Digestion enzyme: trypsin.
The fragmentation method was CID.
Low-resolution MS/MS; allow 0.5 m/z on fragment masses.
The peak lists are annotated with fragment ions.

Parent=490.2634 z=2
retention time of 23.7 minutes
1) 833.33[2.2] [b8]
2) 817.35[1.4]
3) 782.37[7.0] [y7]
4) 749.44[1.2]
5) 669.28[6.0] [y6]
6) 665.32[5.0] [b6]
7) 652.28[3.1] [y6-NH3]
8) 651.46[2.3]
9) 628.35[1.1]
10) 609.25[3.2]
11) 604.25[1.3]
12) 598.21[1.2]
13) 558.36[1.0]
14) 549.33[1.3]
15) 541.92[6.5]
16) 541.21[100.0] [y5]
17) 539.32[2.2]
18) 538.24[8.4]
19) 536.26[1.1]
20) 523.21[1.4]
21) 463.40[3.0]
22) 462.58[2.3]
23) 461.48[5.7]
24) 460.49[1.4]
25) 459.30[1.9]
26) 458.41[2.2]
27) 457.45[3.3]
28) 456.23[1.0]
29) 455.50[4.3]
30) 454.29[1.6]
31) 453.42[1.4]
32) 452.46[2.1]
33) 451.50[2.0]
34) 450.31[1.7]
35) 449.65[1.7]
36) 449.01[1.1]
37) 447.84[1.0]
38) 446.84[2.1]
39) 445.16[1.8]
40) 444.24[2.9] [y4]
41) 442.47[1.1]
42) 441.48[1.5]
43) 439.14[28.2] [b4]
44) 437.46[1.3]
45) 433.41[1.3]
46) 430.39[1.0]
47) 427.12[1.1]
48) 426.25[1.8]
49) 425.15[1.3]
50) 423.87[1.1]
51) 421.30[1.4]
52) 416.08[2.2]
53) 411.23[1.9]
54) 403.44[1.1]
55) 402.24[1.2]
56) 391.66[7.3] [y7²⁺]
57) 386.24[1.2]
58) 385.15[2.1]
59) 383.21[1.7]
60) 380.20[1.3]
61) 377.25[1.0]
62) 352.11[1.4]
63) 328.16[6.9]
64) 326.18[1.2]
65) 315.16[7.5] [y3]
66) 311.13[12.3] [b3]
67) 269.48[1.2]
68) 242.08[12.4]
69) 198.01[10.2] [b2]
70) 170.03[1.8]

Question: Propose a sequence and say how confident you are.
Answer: S[Dehydrated]QLQPEPAK (fairly confident, 85%)

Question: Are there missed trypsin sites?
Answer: The peptide contains none.

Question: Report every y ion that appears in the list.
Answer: y3, y4, y5, y6 and y7.

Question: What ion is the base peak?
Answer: m/z 541.21 is y5: the last 5 residues (PEPAK), charge 1+.